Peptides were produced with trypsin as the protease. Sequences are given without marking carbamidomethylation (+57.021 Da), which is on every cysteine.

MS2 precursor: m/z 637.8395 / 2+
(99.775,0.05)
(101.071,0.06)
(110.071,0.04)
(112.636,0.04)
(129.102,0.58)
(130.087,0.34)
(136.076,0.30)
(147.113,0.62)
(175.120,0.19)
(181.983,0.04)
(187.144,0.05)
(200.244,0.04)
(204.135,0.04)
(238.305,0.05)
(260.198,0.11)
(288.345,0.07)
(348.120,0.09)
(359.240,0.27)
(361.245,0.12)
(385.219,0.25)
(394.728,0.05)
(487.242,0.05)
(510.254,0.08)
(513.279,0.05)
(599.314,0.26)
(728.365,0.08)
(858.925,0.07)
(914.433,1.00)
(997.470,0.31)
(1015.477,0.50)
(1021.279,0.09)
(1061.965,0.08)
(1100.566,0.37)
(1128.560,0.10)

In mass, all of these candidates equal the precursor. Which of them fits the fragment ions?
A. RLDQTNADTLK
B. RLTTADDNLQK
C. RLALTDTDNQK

Best fit: A
Ion matches (b and y): 9 for A, 2 for B and 2 for C.

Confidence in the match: very strong
Ions assigned: Imm-Q at 101.071 | y1-H2O at 129.102 | y1-NH3 at 130.087 | y1 at 147.113 | y2 at 260.198 | y3 at 361.245 | b3 at 385.219 | b4 at 513.279 | b6 at 728.365 | b8 at 914.433 | b9-H2O at 997.470 | b9 at 1015.477 | y10-H2O at 1100.566 | b10 at 1128.560